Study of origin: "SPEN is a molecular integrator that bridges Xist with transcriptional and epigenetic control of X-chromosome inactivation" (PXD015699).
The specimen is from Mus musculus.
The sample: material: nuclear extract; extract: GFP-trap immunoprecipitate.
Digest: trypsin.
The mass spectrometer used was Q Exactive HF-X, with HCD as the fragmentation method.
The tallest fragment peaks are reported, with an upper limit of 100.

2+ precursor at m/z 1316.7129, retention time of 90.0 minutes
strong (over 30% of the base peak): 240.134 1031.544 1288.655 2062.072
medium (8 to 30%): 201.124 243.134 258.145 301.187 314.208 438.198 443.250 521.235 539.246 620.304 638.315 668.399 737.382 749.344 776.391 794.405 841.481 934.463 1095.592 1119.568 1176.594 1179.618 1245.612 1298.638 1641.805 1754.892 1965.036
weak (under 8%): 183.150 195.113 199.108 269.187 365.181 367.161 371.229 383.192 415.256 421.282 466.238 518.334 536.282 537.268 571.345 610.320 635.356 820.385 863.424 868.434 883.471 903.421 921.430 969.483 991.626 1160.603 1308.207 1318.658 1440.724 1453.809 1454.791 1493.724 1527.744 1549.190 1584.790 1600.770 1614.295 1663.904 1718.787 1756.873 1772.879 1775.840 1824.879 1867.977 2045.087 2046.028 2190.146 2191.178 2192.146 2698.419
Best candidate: SLIEKPPILGGSFNPITGTMLSGFR
Conf.: very high, 99%
Other possibilities: none found
Modifications: none; Precursor error: +0.7 ppm; Explained intensity: 54%; Bond coverage: 14 of 24; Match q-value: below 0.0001; Source protein: Mediator of RNA polymerase II transcription subunit 19 (Med19, Q8C1S0); Species: Mus musculus; Precursor neutral mass: 2631.411 Da; Order taken from the database: S1-L2, G11-S12, F13-N14, P15-I16, G18-L21, S22-R25
Fragment ions: 466.238 (y_4+); 868.434 (y_8+); 969.483 (y_9+); 1179.618 (y_11+); 1440.724 (y_13+); 1584.790 (y_15+); 1641.805 (y_16+); 1754.892 (y_17+); 1867.977 (y_18+); 1965.036 (y_19+); 2062.072 (y_20+); 1031.544 (y_20++); 1095.592 (y_21++); 201.124 (b_2+); 314.208 (b_3+); 443.250 (b_4+); 571.345 (b_5+); 668.399 (b_6+); 991.626 (b_9+); 1453.809 (b_14+); 415.256 (a_4+); 1308.207 (parent-NH3++); 195.113 (int. PP); 240.134 (int. EK-H2O); 243.134 (int. IE); 258.145 (int. EK); 371.229 (int. IEK); 421.282 (int. PPIL)